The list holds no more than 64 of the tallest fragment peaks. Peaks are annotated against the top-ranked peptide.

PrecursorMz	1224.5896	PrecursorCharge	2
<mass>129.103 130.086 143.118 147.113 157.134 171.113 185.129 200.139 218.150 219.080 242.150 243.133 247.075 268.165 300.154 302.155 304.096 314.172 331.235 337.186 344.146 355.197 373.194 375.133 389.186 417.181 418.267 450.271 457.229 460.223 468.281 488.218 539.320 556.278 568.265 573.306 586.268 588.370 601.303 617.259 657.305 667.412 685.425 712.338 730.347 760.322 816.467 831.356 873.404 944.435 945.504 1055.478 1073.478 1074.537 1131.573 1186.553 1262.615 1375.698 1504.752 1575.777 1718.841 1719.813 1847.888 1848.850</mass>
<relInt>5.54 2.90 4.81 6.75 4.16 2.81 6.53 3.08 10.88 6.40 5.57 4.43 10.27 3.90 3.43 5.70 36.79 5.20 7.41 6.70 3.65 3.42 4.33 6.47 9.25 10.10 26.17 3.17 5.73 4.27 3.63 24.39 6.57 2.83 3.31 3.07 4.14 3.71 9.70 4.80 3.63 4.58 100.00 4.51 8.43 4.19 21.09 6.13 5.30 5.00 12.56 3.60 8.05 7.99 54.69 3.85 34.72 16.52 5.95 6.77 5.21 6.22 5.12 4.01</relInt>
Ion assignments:
| m/z | ion |
|---|---|
| 147.113 | y1 +K |
| 218.150 | y2 +A |
| 331.235 | y3 +L |
| 418.267 | y4 +S |
| 588.370 | y6 +GL |
| 685.425 | y7 +P |
| 816.467 | y8 +M |
| 945.504 | y9 +E |
| 1131.573 | y11 +GE |
| 1262.615 | y12 +M |
| 1375.698 | y13 +L |
| 1504.752 | y14 +E |
| 1575.777 | y15 +A |
| 1718.841 | y16 +E[+14.0157] |
| 1847.888 | y17 +E |
| 247.075 | b2 +DM |
| 304.096 | b3 +G |
| 417.181 | b4 +I |
| 488.218 | b5 +A |
| 601.303 | b6 +L |
| 730.347 | b7 +E |
| 873.404 | b8 +E[+14.0157] |
| 944.435 | b9 +A |
| 1073.478 | b10 +E |
| 129.103 | y1-H2O |
| 130.086 | y1-NH3 |
| 200.139 | y2-H2O |
| 667.412 | y7-H2O |
| 712.338 | b7-H2O |
| 1055.478 | b10-H2O |
| 219.080 | a2 |
| 389.186 | a4 |
| 460.223 | a5 |
| 573.306 | a6 |
| 143.118 | internal GI-CO |
| 157.134 | internal IA-CO |
| 171.113 | internal GI |
| 185.129 | internal IA |
| 242.150 | internal GIA |
| 243.133 | internal LE |
| 268.165 | internal PGL |
| 302.155 | internal MGI |
| 314.172 | internal ALE |
| 344.146 | internal EE[+14.0157]A |
| 355.197 | internal PGLS |
| 373.194 | internal MGIA |
| 457.229 | internal ALEE[+14.0157] |
| 468.281 | internal PGLSL |
| 539.320 | internal PGLSLA |
Assignment: DMGIALEE[+14.0157]AELMGEEMPGLSLAK
Confidence in the match: 0.90
Mods: methylation on E8; Formula: C104H174N24O37S3; Theoretical neutral mass: 2447.1634 Da; Mass error: +0.5 ppm; Matched intensity: 89%; Backbone bonds with an ion: 19 of 22; From protein: Uncharacterized oxidoreductase YkwC (ykwC, O34948); Position in protein: 241-263; Organism: Bacillus subtilis; Residues the ladder does not order: D1-M2, G13-E14, G18-L19

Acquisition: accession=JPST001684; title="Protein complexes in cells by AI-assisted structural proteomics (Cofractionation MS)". The sample was taken from Bacillus subtilis subsp. subtilis str. 168. Sample details: strain: 168. Digestion enzyme: trypsin. The spectra were recorded on Q Exactive.